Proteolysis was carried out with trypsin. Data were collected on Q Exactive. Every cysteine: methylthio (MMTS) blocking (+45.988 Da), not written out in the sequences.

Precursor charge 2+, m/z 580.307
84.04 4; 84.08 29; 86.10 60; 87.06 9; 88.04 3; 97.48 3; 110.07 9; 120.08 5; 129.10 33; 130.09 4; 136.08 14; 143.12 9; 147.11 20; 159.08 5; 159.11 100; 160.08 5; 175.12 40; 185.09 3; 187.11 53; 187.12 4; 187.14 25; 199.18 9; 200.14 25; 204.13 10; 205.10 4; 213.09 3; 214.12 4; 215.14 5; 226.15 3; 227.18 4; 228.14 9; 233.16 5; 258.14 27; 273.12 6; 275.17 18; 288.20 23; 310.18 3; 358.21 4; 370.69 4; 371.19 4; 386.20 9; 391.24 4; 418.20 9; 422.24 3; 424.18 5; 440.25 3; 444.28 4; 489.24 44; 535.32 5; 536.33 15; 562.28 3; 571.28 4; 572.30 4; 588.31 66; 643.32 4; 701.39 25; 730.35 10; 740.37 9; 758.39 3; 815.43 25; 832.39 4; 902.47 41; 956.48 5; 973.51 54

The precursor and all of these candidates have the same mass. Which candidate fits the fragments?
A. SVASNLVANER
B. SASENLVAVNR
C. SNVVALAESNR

Answer A: SVASNLVANER.

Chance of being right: 99%
Fragment annotation: 84.04 (imm E-H2O); 86.10 (imm L/I); 87.06 (imm N); 159.08 (AS internal); 159.11 (a2); 175.12 (y1); 187.11 (b2); 200.14 (NL-CO internal); 228.14 (NL internal); 258.14 (b3); 273.12 (ASN internal); 386.20 (ASNL internal); 418.20 (y3); 489.24 (y4); 571.28 (y5-NH3); 588.31 (y5); 701.39 (y6); 815.43 (y7); 902.47 (y8); 956.48 (y9-NH3); 973.51 (y9)